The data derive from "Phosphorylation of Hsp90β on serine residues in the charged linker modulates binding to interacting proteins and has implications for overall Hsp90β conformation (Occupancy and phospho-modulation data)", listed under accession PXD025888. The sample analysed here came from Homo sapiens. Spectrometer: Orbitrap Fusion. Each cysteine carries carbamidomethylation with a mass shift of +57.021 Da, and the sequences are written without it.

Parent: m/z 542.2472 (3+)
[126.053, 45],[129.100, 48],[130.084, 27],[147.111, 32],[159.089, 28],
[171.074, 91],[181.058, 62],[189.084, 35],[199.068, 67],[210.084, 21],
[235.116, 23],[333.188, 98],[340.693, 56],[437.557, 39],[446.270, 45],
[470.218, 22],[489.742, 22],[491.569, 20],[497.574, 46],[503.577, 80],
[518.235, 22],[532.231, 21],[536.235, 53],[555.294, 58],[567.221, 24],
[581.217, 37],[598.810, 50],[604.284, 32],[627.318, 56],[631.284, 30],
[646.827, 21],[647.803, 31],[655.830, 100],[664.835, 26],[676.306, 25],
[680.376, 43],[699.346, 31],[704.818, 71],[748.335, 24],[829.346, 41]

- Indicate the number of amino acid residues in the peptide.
  Peptide length = 14 residues.

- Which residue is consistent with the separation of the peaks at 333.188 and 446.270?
  Difference 113.082, in line with leucine or isoleucine (L/I) (residue mass 113.084).

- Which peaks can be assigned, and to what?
  147.111 → y1 +K
333.188 → y2 +W
446.270 → y3 +L
680.376 → y5 +PH
340.693 → y5++
604.284 → y9++
647.803 → y10++ +S
676.306 → y11++ +G
704.818 → y12++ +G
470.218 → y12+++
748.335 → y13++ +S
129.100 → y1-H2O
130.084 → y1-NH3
555.294 → y9-H3PO4++
598.810 → y10-H3PO4++
627.318 → y11-H3PO4++
655.830 → y12-H3PO4++
699.346 → y13-H3PO4++
199.068 → b2-H2O
581.217 → b11-H2O++
189.084 → a2
536.235 → p-H2O+++
235.116 → internal-PH
159.089 → imm W

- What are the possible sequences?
  ESGGSGFRS[Phospho]PHLWK
Confidence: secure
Not ruled out: none in contention